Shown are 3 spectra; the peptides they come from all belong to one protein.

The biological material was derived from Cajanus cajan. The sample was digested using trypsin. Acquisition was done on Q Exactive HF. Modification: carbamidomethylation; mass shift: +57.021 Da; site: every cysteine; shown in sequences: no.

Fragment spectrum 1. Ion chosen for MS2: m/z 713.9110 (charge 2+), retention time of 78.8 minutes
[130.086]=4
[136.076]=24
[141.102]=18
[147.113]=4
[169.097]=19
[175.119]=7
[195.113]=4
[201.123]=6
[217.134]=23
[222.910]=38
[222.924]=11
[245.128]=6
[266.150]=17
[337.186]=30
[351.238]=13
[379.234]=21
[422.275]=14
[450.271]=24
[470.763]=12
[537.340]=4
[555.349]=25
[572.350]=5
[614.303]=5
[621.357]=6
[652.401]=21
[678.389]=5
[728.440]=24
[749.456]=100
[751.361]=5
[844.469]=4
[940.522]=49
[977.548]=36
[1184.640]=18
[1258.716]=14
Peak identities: y(1) = 147.113 | y(5) = 555.349 | y(6) = 652.401 | y(7) = 749.456 | y(9) = 977.548 | y(12) = 1258.716 | y(13)^2+ = 678.389 | b(2) = 169.097 | b(3) = 266.150 | b(4) = 337.186 | b(5) = 450.271 | y(1)-NH3 = 130.086 | y(5)-H2O = 537.340 | y(12)-NH3^2+ = 621.357 | a(2) = 141.102 | a(5) = 422.275 | internal-PP = 195.113 | internal-PPAI = 379.234
Proposed sequence: APPAIPMPPPPLTK
Confidence: 99%

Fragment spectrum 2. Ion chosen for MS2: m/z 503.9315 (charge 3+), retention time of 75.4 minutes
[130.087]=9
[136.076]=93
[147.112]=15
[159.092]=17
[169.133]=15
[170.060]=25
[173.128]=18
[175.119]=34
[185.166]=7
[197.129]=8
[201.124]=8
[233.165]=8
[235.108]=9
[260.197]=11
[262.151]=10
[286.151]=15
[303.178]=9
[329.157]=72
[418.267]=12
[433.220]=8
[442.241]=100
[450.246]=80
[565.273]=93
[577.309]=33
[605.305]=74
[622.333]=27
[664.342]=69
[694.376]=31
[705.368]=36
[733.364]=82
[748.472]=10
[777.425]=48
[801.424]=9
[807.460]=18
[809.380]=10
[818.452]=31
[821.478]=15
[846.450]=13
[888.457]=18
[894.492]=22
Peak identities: y(1) = 175.119 | y(2) = 303.178 | y(3) = 450.246 | y(4) = 565.273 | y(5) = 664.342 | y(6) = 777.425 | b(3) = 329.157 | b(4) = 442.241 | b(5) = 605.305 | b(6) = 733.364 | b(7) = 846.450 | y(2)-NH3 = 286.151 | y(3)-NH3 = 433.220 | y(7)-NH3 = 888.457 | a(5) = 577.309 | a(6) = 705.368 | a(7) = 818.452 | immonium Y = 136.076
Proposed sequence: RGDLYQLVDFQR
Confidence: 99%
Probably mixed in: LSIFETGIK, 2+, precursor 504.29. Ions: y(1) = 147.112 | b(2) = 201.124 | y(2) = 260.197 | y(4) = 418.267 | y(6) = 694.376 | y(7) = 807.460 | y(8) = 894.492

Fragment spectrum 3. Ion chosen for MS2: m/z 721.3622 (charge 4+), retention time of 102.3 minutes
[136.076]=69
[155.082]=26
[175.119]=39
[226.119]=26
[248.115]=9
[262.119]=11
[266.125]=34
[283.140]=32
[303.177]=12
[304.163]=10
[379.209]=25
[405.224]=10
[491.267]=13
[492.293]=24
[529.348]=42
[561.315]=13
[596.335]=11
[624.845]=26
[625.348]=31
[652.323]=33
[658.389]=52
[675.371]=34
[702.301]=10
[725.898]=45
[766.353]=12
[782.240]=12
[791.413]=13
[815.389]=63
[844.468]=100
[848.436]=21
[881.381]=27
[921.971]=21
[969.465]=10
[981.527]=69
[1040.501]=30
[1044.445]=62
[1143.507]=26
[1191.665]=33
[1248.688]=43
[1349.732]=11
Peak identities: y(1) = 175.119 | y(2) = 303.177 | y(4) = 529.348 | y(5) = 658.389 | y(6) = 844.468 | y(7) = 981.527 | y(7)^2+ = 491.267 | y(9) = 1191.665 | y(9)^2+ = 596.335 | y(10) = 1248.688 | y(10)^2+ = 624.845 | y(11) = 1349.732 | y(11)^2+ = 675.371 | y(12)^2+ = 725.898 | y(13)^2+ = 791.413 | y(14)^2+ = 848.436 | y(15)^2+ = 921.971 | b(3) = 266.125 | b(4) = 379.209 | b(5) = 492.293 | b(6) = 652.323 | b(7) = 815.389 | b(9) = 969.465 | b(10) = 1040.501 | b(3)-H2O = 248.115 | internal-PG = 155.082 | internal-PGA = 226.119 | internal-FN = 262.119 | internal-GPLH = 405.224 | immonium Y = 136.076 | y(10)^2+ isotope = 625.348
Proposed sequence: GAHLLCYPGAFNMTTGPLHWELLQR
Confidence: 99%

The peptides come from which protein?
Omega-amidase NIT2 (KK1_047234, A0A151QPD7).

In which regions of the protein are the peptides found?
APPAIPMPPPPLTK (57-70), GAHLLCYPGAFNMTTGPLHWELLQR (204-228), RGDLYQLVDFQR (300-311).

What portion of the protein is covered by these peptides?
51 of 315 residues covered (16%).